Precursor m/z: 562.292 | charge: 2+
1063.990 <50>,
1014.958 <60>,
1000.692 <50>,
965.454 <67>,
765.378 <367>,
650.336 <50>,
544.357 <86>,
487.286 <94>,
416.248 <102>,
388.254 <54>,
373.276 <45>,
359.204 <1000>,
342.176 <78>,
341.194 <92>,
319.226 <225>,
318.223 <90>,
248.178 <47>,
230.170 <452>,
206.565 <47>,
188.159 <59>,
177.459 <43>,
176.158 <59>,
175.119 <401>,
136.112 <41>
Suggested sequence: (tmt)-WAYDPSR, probability 0.90
Calculated mass: 1122.5661 Da
Intensity explained: 72%
Bond coverage: 4 of 6
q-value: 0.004
Ion assignments:
1063.990 <50> ?,
1014.958 <60> ?,
1000.692 <50> ?,
965.454 <67> ?,
765.378 <367> b4,
650.336 <50> ?,
544.357 <86> ?,
487.286 <94> b2,
416.248 <102> b1,
388.254 <54> a1,
373.276 <45> ?,
359.204 <1000> y3,
342.176 <78> y3-NH3,
341.194 <92> y3-H2O,
319.226 <225> ?,
318.223 <90> ?,
248.178 <47> ?,
230.170 <452> tag ion,
206.565 <47> ?,
188.159 <59> ?,
177.459 <43> ?,
176.158 <59> ?,
175.119 <401> y1,
136.112 <41> ?

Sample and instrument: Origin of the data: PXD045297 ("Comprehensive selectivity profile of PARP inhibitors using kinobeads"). Source species: Homo sapiens. Sample details: material: lysate mix of HEK293, K-562, HepG2 cells and placenta; method: kinobeads pull-down, TMT labelled. The proteins had been digested by trypsin.